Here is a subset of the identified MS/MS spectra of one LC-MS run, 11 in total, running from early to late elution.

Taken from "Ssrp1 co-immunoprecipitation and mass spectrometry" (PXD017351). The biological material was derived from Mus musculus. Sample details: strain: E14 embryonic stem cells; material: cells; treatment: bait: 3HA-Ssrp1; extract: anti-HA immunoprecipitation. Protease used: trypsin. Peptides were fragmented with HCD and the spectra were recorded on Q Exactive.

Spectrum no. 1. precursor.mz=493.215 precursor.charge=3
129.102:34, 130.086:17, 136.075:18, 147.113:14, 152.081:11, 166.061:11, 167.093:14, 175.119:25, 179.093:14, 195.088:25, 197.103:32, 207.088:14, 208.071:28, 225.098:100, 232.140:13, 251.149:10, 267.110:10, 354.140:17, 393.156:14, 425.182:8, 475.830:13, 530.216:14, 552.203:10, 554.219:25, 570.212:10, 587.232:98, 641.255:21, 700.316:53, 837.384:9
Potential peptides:
  SHESEAHLGHC[+58.0055]GR [90%]
Observed mass: 1476.623 Da
Peak assignments:
GH-CO internal	167.093
y1	175.119
GH internal	195.088
a2	197.103
b2-H2O	207.088
b2	225.098
y2	232.140
HL internal	251.149
HE internal	267.110
b3	354.140
y3	393.156
y4	530.216
b5-H2O	552.203
b5	570.212
y5	587.232
b6	641.255
y6	700.316
y7	837.384

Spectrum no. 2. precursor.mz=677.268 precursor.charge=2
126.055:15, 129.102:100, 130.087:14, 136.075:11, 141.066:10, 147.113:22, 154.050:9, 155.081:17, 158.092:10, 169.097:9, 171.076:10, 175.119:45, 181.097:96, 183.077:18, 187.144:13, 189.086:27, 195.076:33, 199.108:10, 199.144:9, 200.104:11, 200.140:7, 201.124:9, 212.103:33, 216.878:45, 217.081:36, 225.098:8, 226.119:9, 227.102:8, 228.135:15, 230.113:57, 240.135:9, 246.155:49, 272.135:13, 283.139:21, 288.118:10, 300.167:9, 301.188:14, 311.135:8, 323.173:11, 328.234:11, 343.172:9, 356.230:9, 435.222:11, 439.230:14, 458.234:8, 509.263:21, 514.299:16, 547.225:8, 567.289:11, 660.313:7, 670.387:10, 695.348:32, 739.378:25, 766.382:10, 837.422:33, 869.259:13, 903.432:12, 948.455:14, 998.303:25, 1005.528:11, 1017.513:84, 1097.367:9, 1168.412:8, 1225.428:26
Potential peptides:
  KGAVEC[+58.0055]C[+58.0055]PNC[+58.0055]R [90%]
Observed mass: 1352.521 Da
Peak assignments:
y1-NH3	158.092
b2-NH3	169.097
y1	175.119
b3-NH3	240.135
a4	328.234
b4	356.230
y4	547.225
y6	869.259
y7	998.303
y8	1097.367
y9	1168.412
y10	1225.428

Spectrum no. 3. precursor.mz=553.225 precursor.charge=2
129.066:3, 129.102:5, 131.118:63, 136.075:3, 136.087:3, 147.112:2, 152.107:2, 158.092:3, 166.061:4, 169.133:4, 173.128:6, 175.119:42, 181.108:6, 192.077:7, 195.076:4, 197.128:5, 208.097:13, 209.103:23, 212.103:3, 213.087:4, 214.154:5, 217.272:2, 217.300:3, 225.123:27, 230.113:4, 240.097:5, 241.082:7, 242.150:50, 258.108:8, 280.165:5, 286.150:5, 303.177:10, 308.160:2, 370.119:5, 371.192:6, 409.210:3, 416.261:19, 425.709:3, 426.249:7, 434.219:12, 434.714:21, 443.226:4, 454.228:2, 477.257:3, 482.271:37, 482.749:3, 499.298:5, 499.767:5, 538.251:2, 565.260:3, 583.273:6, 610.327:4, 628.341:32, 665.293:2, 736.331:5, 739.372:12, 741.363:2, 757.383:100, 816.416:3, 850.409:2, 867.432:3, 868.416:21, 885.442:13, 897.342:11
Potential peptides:
  AHC[+58.0055]AIC[+58.0055]TDR [90%]
Observed mass: 1104.435 Da
Peak assignments:
y1-NH3	158.092
y1	175.119
a2	181.108
b2	209.103
b3	370.119
y5	665.293
y6	736.331
y7	897.342

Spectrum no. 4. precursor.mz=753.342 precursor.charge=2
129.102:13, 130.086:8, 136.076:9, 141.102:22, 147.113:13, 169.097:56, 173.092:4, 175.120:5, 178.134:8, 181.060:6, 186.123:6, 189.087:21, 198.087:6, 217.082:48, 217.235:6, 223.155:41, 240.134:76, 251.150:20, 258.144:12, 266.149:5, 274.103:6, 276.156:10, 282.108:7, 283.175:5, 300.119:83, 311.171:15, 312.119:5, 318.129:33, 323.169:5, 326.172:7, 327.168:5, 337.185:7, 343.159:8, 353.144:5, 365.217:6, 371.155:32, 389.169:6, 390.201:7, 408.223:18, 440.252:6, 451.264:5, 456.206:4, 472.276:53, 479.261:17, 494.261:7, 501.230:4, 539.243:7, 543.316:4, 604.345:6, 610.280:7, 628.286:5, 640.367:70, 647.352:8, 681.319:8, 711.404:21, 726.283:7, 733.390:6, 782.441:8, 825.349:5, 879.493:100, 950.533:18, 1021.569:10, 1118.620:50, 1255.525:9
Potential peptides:
  HIDC[+58.0055]AQVYQNEK [90%]
Observed mass: 1504.669 Da
Peak assignments:
y1-H2O	129.102
y1-NH3	130.086
immonium Y	136.076
y1	147.113
a2	223.155
b2	251.150
y2-H2O	258.144
y2	276.156
y3	390.201
y4-NH3	501.230
y5	681.319
b6	726.283
b7	825.349
y10	1255.525
Likely interfering peptide: SETAPAAPAAPAPVEK (2+, m/z 753.90): b2 217.082, b3 318.129, y4 472.276, y5 543.316, y6 640.367, y7 711.404, y8 782.441, y9 879.493, y10 950.533, y11 1021.569, y12 1118.620

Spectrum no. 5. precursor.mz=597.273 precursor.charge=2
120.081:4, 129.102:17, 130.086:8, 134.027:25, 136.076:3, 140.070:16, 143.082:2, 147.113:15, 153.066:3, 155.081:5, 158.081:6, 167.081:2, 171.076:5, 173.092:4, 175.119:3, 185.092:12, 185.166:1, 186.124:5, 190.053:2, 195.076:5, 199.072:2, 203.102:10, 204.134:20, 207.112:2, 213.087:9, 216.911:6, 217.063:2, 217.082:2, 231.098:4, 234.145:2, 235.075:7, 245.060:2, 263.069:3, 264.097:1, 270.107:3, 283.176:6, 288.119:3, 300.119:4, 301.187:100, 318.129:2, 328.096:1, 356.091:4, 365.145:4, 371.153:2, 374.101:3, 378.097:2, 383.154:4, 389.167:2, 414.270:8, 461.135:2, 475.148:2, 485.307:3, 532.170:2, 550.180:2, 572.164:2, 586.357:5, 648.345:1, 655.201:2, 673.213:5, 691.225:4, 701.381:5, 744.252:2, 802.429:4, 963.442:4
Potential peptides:
  ETC[+58.0055]TDTALPGK [90%]
Observed mass: 1192.531 Da
Peak assignments:
y1-H2O	129.102
y1-NH3	130.086
y1	147.113
PG internal	155.081
TA internal	173.092
y2-H2O	186.124
TD-H2O internal	199.072
a2	203.102
y2	204.134
b2-H2O	213.087
TD internal	217.082
b2	231.098
TC[+58.0055]-CO internal	235.075
TC[+58.0055]-H2O internal	245.060
TC[+58.0055] internal	263.069
DTA-H2O internal	270.107
y3-H2O	283.176
DTA internal	288.119
TDT-H2O internal	300.119
y3	301.187
TDT internal	318.129
b3-H2O	374.101
C[+58.0055]TD internal	378.097
TDTA internal	389.167
y4	414.270
b4-H2O	475.148
y5	485.307
y6	586.357
b6-H2O	691.225
y7	701.381
y8	802.429
y9	963.442

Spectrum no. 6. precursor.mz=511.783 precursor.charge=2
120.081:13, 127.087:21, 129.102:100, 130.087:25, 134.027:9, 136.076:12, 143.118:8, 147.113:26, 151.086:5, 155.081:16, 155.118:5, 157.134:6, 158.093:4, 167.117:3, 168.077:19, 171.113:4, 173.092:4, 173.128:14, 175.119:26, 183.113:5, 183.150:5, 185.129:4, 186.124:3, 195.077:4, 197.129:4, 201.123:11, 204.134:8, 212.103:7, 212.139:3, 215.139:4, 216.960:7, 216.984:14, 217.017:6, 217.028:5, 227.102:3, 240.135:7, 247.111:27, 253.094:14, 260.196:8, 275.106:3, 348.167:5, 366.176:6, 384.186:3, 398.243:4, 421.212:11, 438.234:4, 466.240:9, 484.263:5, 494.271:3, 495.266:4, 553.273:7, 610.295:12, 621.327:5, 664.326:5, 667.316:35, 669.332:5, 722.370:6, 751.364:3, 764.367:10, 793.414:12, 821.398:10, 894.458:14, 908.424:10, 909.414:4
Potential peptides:
  KTATSLC[+58.0055]LK [90%]
Observed mass: 1021.551 Da
Peak assignments:
y1-H2O	129.102
y1-NH3	130.087
y1	147.113
b2-H2O	212.139
y2	260.196
y3	421.212
y5	621.327
y6	722.370
y7	793.414
y8	894.458

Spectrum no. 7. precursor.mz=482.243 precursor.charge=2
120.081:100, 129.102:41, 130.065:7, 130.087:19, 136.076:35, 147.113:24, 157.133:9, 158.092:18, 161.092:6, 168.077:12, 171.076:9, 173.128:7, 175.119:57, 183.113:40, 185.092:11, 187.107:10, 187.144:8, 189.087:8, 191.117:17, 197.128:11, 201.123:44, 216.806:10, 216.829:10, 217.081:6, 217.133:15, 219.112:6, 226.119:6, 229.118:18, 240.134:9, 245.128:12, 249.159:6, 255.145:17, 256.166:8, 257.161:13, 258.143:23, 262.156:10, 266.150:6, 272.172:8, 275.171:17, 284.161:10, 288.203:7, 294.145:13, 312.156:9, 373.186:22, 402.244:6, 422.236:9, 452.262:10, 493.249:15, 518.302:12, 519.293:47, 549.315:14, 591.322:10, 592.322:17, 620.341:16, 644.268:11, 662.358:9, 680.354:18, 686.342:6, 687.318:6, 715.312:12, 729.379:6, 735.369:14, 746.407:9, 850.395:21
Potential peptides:
  LDDTPFQK [99%]
Observed mass: 962.471 Da
Peak assignments:
immonium F	120.081
y1-H2O	129.102
y1-NH3	130.087
y1	147.113
a2	201.123
b2	229.118
y2-H2O	257.161
y2-NH3	258.143
y2	275.171
PFQ internal	373.186
y3	422.236
y4	519.293
y5	620.341
y6	735.369
y7	850.395

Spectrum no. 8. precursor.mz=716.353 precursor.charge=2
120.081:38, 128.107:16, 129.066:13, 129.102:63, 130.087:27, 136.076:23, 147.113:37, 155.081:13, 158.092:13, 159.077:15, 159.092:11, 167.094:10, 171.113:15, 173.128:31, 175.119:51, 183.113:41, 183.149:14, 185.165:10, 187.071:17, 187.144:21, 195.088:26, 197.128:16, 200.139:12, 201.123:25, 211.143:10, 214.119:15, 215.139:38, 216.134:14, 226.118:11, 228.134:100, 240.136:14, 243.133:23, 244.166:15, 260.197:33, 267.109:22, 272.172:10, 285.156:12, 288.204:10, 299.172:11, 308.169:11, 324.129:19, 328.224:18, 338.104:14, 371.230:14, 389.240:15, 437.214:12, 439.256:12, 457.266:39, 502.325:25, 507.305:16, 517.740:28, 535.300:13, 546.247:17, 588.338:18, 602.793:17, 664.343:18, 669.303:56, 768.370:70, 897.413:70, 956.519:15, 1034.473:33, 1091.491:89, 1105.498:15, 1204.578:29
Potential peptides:
  GAVLGHEVGYC[+58.0055]IR [90%]
Observed mass: 1430.691 Da
Peak assignments:
b2	129.066
immonium Y	136.076
y1-NH3	158.092
GH-CO internal	167.094
AV internal	171.113
y1	175.119
GH internal	195.088
a3	200.139
b3	228.134
HE internal	267.109
y2	288.204
LGH internal	308.169
GHE internal	324.129
LGHE internal	437.214
a6	507.305
y8++	517.740
b6	535.300
y9++	546.247
y10++	602.793
b7	664.343
y5	669.303
y6	768.370
y7	897.413
y8	1034.473
y9	1091.491
y10	1204.578

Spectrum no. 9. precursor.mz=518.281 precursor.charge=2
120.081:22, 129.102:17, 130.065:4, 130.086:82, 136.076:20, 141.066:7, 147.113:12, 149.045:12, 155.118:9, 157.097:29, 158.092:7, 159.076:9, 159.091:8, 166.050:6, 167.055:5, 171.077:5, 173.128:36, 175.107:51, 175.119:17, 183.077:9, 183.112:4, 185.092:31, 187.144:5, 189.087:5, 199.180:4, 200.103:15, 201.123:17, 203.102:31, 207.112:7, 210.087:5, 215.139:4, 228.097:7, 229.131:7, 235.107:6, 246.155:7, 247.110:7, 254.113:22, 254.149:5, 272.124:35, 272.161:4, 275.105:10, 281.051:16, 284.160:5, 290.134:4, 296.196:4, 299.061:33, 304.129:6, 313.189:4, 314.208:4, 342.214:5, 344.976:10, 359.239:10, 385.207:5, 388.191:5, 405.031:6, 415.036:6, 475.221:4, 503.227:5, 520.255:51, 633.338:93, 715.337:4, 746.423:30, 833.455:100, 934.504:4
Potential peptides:
  TTSILC[+58.0055]LAR [90%]
Observed mass: 1034.547 Da
Peak assignments:
y1-NH3	158.092
TS-H2O internal	171.077
SI-CO internal	173.128
a2	175.107
y1	175.119
SI-H2O internal	183.112
b2-H2O	185.092
TS internal	189.087
SI internal	201.123
b2	203.102
y2-NH3	229.131
y2	246.155
LC[+58.0055]-CO internal	247.110
b3-H2O	272.124
LC[+58.0055] internal	275.105
b3	290.134
SIL-H2O internal	296.196
SIL internal	314.208
y3-NH3	342.214
y3	359.239
b4-H2O	385.207
ILC[+58.0055] internal	388.191
SILC[+58.0055] internal	475.221
y4-NH3	503.227
y4	520.255
y5	633.338
y6	746.423
y7	833.455
y8	934.504

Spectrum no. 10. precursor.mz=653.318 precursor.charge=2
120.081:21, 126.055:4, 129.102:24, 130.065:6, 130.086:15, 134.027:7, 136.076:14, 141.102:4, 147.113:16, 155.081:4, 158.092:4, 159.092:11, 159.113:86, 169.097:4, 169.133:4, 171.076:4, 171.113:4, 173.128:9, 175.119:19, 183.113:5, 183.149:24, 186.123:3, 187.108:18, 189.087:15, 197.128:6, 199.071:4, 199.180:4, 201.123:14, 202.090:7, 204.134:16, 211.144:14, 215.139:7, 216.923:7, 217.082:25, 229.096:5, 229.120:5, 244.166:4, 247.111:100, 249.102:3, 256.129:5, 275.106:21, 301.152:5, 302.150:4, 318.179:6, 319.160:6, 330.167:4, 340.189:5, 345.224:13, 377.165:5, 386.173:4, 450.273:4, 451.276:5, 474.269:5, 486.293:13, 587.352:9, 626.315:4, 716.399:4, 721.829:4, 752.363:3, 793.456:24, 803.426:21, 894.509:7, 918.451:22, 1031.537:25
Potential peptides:
  C[+58.0055]ILDSELEGIR [90%]
Observed mass: 1304.621 Da
Peak assignments:
a1	134.027
y1-NH3	158.092
y1	175.119
a2	247.111
b2	275.106
SEL internal	330.167
y3	345.224
y4	474.269
y5	587.352
y6	716.399
y7	803.426
y8	918.451
y9	1031.537

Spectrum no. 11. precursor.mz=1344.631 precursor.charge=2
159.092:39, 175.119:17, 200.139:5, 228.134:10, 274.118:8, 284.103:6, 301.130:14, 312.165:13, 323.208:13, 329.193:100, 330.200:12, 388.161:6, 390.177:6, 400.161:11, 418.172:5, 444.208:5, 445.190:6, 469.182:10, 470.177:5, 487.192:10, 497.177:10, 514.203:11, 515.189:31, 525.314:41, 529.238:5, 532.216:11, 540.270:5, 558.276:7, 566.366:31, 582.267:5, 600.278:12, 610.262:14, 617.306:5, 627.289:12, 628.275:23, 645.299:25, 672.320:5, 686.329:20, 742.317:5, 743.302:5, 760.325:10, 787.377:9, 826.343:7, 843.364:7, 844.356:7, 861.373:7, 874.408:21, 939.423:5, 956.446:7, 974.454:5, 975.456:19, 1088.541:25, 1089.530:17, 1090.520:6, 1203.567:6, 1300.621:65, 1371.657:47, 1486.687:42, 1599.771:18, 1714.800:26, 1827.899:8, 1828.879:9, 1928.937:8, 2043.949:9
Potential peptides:
  SGSWNLDTLDIDAPDLTSTC[+58.0055]PVPGR [90%]
Observed mass: 2687.247 Da
Peak assignments:
immonium W	159.092
y1	175.119
NL-CO internal	200.139
NL internal	228.134
SW internal	274.118
WN internal	301.130
y3-NH3	312.165
y3	329.193
SWN internal	388.161
a4	390.177
b4-H2O	400.161
b4	418.172
NLDT internal	444.208
DTLD internal	445.190
b5-H2O	514.203
b5-NH3	515.189
y5	525.314
WNLD internal	529.238
b5	532.216
a6	617.306
b6-H2O	627.289
b6-NH3	628.275
b6	645.299
y6	686.329
b7-H2O	742.317
b7-NH3	743.302
b7	760.325
y7	787.377
b8-H2O	843.364
b8	861.373
y8	874.408
b9-H2O	956.446
b9	974.454
y9	975.456
y10	1088.541
y11	1203.567
y12	1300.621
y13	1371.657
y14	1486.687
y15	1599.771
y16	1714.800
y18	1928.937
y19	2043.949